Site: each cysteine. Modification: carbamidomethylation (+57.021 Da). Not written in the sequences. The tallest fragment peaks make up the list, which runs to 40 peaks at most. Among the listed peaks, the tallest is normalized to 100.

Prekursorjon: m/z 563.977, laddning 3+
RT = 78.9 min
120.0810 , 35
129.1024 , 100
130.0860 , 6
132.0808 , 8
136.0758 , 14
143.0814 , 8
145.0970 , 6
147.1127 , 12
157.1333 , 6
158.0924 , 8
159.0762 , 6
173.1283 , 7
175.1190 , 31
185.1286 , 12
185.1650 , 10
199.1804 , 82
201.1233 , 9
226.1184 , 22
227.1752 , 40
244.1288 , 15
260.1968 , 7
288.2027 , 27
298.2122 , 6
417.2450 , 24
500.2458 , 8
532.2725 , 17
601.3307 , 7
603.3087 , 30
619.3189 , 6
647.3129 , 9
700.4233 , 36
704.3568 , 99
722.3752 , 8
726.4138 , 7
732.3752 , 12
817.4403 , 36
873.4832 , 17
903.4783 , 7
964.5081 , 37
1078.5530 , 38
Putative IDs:
* ILAADKNFITADELR, 99%
PTMs: none
Elemental formula: C75H124N20O24
Calculated monoisotopic mass: 1688.9097 Da
Bonds covered: 11 of 14
Measured neutral mass: 1688.909 Da
Peak identities: 175.1190: y1, 288.2027: y2, 417.2450: y3, 532.2725: y4, 603.3087: y5, 704.3568: y6, 817.4403: y7, 964.5081: y8, 1078.5530: y9, 732.3752: y13++, 227.1752: b2, 298.2122: b3, 726.4138: b7, 873.4832: b8, 158.0924: y1-NH3, 199.1804: a2, 143.0814: int AA, 157.1333: int LA-CO, 185.1286: int LA, 244.1288: int DK, 120.0810: imm(F)

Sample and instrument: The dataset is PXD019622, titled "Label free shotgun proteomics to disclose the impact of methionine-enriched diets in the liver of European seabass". The sample was taken from Dicentrarchus labrax. European seabass juveniles were fed plant-based diets with four dietary methionine levels (0.77%, 1%, 1.36% and 1.66% w/w; 1% is the reference diet) for 85 days in triplicate tanks. Liver proteomes of three fish per tank (nine per diet) were compared by label-free shotgun proteomics to assess the hepatic response to methionine supplementation. Proteolysis was carried out with trypsin. The instrument was Q Exactive.